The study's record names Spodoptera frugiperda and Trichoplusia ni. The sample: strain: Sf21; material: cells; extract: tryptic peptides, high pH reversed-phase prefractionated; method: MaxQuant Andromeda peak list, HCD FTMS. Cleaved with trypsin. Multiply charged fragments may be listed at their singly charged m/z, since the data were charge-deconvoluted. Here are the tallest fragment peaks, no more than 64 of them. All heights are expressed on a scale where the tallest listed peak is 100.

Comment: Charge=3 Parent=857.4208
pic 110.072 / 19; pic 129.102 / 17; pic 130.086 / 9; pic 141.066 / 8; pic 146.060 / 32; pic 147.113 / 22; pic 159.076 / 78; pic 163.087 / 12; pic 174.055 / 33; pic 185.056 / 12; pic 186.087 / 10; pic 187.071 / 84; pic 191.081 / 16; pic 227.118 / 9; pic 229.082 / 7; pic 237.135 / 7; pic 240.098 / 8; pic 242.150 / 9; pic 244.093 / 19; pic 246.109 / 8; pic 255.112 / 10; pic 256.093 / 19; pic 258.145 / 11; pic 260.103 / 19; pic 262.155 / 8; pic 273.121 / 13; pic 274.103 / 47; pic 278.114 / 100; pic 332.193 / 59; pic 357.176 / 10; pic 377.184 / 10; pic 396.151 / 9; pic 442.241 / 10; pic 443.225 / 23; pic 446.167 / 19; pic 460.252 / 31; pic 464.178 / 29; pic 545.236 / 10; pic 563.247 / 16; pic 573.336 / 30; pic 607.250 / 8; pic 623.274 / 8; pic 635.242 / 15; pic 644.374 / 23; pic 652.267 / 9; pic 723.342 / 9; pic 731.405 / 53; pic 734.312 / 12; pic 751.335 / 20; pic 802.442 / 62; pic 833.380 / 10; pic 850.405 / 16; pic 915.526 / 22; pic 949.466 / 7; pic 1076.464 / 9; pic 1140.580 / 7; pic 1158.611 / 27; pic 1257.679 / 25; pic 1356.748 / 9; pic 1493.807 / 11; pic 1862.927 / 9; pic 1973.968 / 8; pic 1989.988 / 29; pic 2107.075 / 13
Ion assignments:
110.072,H immonium
129.102,y1-H2O
130.086,y1-NH3
147.113,y1
159.076,a2
186.087,internal QG
187.071,b2
237.135,internal HV
242.150,internal LQ
244.093,internal NE
246.109,a3
256.093,b3-H2O
258.145,y2-NH3
260.103,internal SW(+3.99)-H2O
274.103,b3
278.114,internal SW(+3.99)
332.193,y3
357.176,internal NEL
377.184,internal SW(+3.99)V
396.151,internal EEH
442.241,y4-H2O
443.225,y4-NH3
446.167,b4-H2O
460.252,y4
464.178,b4
545.236,b5-H2O
563.247,b5
573.336,y5
644.374,y6
731.405,y7
802.442,y8
915.526,y9
1158.611,y11
1257.679,y12
1356.748,y13
1493.807,y14
1862.927,y17-NH3
1989.988,y18-H2O
2107.075,y19
Candidates:
  DASW(+3.99)VQQEEHVVNELASALQGQK	90%
Theoretical neutral mass: 2569.2409 Da; Bonds covered: 16 of 22; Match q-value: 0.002